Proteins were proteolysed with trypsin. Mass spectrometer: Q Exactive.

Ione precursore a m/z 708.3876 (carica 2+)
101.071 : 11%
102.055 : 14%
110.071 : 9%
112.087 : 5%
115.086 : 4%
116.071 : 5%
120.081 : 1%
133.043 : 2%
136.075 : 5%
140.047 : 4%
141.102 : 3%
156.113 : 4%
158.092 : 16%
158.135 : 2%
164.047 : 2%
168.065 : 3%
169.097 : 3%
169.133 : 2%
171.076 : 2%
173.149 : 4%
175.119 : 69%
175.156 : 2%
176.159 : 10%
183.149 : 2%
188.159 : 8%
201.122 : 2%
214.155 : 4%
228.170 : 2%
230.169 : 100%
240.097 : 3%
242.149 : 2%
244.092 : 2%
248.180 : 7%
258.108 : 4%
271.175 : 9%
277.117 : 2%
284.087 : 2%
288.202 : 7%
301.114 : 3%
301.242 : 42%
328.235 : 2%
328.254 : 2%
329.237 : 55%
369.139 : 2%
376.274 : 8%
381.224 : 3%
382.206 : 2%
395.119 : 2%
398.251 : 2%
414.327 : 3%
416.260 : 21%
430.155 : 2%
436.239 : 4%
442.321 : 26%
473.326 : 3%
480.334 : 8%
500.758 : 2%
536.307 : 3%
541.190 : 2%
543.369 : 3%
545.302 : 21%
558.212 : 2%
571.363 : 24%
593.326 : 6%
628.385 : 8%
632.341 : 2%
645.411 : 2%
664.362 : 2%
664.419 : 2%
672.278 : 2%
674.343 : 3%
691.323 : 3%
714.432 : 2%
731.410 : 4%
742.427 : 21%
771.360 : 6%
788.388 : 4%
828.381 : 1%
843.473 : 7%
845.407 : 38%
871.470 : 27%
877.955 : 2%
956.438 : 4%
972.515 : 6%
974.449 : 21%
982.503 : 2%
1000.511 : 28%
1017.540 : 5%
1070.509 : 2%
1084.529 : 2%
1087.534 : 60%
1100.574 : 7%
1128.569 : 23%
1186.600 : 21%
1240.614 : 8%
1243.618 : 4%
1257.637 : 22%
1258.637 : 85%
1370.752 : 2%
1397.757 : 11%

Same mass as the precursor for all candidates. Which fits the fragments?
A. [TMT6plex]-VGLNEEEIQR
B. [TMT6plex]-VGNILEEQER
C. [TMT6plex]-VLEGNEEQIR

C
Totals of matched b and y ions: 9 for A, 3 for B and 17 for C.

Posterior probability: 0.99
Annotation:
m/z 101.071: imm. Q
m/z 102.055: imm. E
m/z 112.087: imm. R-NH3
m/z 158.092: y(1)-NH3
m/z 175.119: y(1)
m/z 214.155: int. QI-CO
m/z 230.169: cleaved tag
m/z 240.097: int. EQ-H2O
m/z 242.149: int. QI
m/z 244.092: int. NE
m/z 258.108: int. EQ
m/z 271.175: y(2)-NH3
m/z 288.202: y(2)
m/z 301.114: int. EGN
m/z 301.242: a(1)
m/z 329.237: b(1)
m/z 398.251: y(3)-H2O
m/z 414.327: a(2)
m/z 416.260: y(3)
m/z 430.155: int. EGNE
m/z 442.321: b(2)
m/z 543.369: a(3)
m/z 545.302: y(4)
m/z 571.363: b(3)
m/z 628.385: b(4)
m/z 674.343: y(5)
m/z 714.432: a(5)
m/z 742.427: b(5)
m/z 771.360: y(6)-NH3
m/z 788.388: y(6)
m/z 828.381: y(7)-NH3
m/z 843.473: a(6)
m/z 845.407: y(7)
m/z 871.470: b(6)
m/z 956.438: y(8)-H2O
m/z 972.515: a(7)
m/z 974.449: y(8)
m/z 982.503: b(7)-H2O
m/z 1000.511: b(7)
m/z 1070.509: y(9)-NH3
m/z 1087.534: y(9)
m/z 1100.574: a(8)
m/z 1128.569: b(8)